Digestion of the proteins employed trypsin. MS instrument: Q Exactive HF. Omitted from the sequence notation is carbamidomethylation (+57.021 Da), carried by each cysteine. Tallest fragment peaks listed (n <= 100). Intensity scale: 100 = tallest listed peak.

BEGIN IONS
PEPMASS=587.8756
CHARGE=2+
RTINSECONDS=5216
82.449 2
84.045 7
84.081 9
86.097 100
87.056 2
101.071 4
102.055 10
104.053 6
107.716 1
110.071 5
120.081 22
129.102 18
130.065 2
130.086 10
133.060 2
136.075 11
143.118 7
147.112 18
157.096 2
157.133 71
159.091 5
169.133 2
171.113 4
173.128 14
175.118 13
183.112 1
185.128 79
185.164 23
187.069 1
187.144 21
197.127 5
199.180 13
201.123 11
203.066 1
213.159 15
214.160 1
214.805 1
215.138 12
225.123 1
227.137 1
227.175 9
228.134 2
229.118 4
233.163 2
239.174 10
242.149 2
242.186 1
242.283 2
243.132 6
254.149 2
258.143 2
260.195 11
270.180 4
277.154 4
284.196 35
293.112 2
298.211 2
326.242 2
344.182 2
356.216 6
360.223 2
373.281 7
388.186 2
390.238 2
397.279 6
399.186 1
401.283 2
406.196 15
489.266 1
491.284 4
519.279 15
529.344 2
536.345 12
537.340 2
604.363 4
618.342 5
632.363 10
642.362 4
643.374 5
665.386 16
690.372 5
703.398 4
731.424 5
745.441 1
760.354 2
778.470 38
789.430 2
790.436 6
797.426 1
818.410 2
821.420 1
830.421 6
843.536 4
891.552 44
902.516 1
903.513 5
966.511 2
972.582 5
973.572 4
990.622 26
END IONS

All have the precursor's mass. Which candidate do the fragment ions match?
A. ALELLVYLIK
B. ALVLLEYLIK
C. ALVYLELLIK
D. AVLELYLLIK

B, that is, ALVLLEYLIK.

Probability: 99%
Fragment assignments: 147.112 is y1+, 260.195 is y2+, 373.281 is y3+, 536.345 is y4+, 665.386 is y5+, 778.470 is y6+, 891.552 is y7+, 990.622 is y8+, 185.128 is b2+, 284.196 is b3+, 397.279 is b4+, 129.102 is y1-H2O+, 130.086 is y1-NH3+, 242.186 is y2-H2O+, 157.133 is a2+, 185.164 is int. LV-CO, 199.180 is int. LL-CO, 213.159 is int. LV, 215.138 is int. LE-CO, 225.123 is int. LE-H2O, 227.175 is int. LL, 243.132 is int. LE, 277.154 is int. YL, 293.112 is int. EY, 326.242 is int. LVL, 356.216 is int. LLE, 388.186 is int. LEY-H2O, 390.238 is int. YLI, 406.196 is int. LEY, 519.279 is int. LLEY, 84.045 is imm(E-H2O), 84.081 is imm(K-NH3), 86.097 is imm(L/I), 102.055 is imm(E), 136.075 is imm(Y)